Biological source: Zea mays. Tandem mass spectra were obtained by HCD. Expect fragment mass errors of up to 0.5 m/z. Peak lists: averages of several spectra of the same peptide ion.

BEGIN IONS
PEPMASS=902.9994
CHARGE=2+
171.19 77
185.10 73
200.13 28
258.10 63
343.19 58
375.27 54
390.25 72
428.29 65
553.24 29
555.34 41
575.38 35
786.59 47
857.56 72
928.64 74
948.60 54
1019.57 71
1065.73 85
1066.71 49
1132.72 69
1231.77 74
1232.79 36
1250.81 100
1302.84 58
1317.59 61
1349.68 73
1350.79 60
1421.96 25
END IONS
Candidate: IAEAAVNAHAALVAQVEK
Estimated confidence: 99%
Modifications: none; Molecular formula: C79H133N23O25; Theoretical neutral mass: 1803.9843 Da; Residues whose order the peaks leave open: I1-A2, E3-A5, N7-A8, V16-K18
Peaks accounted for: 185.10 b2, 375.27 y3, 428.29 a5, 555.34 b6, 786.59 y7, 857.56 y8, 928.64 y9, 948.60 b10, 1019.57 b11, 1065.73 y10, 1066.71 y10 iso1, 1132.72 b12, 1231.77 b13, 1232.79 b13 iso1, 1250.81 y12, 1302.84 b14, 1349.68 y13, 1350.79 y13 iso1